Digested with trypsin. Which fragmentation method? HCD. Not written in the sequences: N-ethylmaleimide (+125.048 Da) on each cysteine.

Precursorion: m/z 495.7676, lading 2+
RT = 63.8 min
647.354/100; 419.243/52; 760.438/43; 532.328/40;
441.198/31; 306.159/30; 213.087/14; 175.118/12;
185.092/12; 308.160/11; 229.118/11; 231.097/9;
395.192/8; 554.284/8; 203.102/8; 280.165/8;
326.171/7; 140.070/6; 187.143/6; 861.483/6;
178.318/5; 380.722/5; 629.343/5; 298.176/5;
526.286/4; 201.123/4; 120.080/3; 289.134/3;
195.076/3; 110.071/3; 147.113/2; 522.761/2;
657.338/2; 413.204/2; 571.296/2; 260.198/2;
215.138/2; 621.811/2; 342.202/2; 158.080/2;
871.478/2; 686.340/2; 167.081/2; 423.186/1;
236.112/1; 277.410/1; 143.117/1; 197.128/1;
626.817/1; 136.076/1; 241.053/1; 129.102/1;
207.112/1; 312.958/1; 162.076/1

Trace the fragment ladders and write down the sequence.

Charge 2+ and m/z 495.7676 put the neutral mass of the precursor at 989.521 Da.

Take water plus a proton (19.018) as the start and read the y series from the C-terminus:
y1 175.118: +156.100 = R
y2 306.159: +131.041 = M
y3 419.243: +113.084 = L/I
y4 532.328: +113.085 = L/I
y5 647.354: +115.026 = D
y6 760.438: +113.084 = L/I
y7 861.483: +101.045 = T
Beyond the last y ion, up to the whole peptide (MH+): 129.04 = E

Matched peptide: ETIDLLMR. Calculated mass: 989.522 Da. Telling L from I takes more than these masses.

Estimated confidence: near certain, 99%
Peak labels: 175.118 y1, 187.143 int(TI-CO), 197.128 int(TI-H2O), 201.123 int(ID-CO), 203.102 a2, 213.087 b2-H2O, 215.138 int(TI), 229.118 int(ID), 231.097 b2, 289.134 y2-NH3, 306.159 y2, 326.171 b3-H2O, 342.202 int(IDL), 380.722 y6^2, 419.243 y3, 441.198 b4-H2O, 532.328 y4, 554.284 b5-H2O, 629.343 y5-H2O, 647.354 y5, 760.438 y6, 861.483 y7